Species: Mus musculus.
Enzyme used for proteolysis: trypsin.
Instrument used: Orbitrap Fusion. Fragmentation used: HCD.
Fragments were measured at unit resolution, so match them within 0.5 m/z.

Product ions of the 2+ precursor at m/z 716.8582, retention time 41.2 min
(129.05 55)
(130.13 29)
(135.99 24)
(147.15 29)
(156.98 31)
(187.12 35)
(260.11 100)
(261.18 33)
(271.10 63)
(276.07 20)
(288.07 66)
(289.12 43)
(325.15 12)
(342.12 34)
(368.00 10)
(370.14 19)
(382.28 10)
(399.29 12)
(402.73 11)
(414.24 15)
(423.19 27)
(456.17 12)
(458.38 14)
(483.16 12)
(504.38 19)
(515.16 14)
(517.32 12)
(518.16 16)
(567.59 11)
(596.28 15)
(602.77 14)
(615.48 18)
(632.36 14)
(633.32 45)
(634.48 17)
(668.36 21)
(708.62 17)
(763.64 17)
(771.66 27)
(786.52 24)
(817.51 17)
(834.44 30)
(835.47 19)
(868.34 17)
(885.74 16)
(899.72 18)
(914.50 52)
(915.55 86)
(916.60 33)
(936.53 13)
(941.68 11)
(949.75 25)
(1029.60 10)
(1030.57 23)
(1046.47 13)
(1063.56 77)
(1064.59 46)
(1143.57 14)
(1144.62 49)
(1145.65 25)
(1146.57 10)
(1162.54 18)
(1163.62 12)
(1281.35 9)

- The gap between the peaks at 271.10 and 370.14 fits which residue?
  The spacing comes out at 99.04. That corresponds to valine (V), residue mass 99.07.

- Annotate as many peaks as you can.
  147.15 = y1, 276.07 = y2, 423.19 = y3, 633.32 = y5, 834.44 = y7, 1063.56 = y9, 1162.54 = y10, 156.98 = b2, 271.10 = b3, 370.14 = b4, 1046.47 = y9-NH3, 129.05 = a2, 456.17 = a5, 634.48 = y5 iso1, 835.47 = y7 iso1, 1064.59 = y9 iso1, 1163.62 = y10 iso1

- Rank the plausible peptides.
  1) VGNVNDNSPLFEK [firm]

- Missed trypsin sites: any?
  Missed sites: 0.

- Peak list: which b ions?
  b2, b3 and b4.

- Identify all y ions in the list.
  y1, y2, y3, y5, y7, y9 and y10.

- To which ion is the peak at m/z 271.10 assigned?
  The peak at m/z 271.10 is the ion b3, which here means the first 3 residues (VGN), charge 1+.